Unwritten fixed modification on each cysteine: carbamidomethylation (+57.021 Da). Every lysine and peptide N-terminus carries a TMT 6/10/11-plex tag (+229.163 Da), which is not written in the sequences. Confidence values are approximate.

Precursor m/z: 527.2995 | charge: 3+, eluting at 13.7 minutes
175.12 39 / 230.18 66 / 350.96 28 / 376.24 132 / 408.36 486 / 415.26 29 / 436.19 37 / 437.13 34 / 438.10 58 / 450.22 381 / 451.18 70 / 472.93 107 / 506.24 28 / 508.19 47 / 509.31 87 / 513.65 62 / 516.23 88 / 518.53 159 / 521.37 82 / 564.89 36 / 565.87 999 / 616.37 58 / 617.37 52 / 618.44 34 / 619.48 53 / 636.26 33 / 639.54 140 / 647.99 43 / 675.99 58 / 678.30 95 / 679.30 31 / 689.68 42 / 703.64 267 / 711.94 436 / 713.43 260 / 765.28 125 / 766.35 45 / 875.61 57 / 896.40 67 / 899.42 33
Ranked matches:
1) LKDEADFQR: 0.99
Modifications: only the fixed ones
Bonds covered: 7 of 8
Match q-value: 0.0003
Source protein: USP6 N-terminal-like protein (USP6NL, Q92738)
Ion assignments: [(175.12, "y1 +R"), (450.22, "y3 +FQ"), (636.26, "y5 +AD"), (765.28, "y6 +E"), (619.48, "y8^2 +KD"), (350.96, "b2^2 +LK"), (408.36, "b3^2 +D"), (472.93, "b4^2 +E"), (565.87, "b6^2 +AD"), (639.54, "b7^2 +F"), (703.64, "b8^2 +Q"), (521.37, "prec-H2O^3"), (451.18, "y3 M+1"), (766.35, "y6 M+1")]

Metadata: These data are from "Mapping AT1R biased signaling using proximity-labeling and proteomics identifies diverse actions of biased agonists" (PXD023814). Source organism: Homo sapiens. The enzyme used for digestion was trypsin. Spectra were acquired by CID fragmentation. MS2 resolution: low (0.5 m/z tolerance).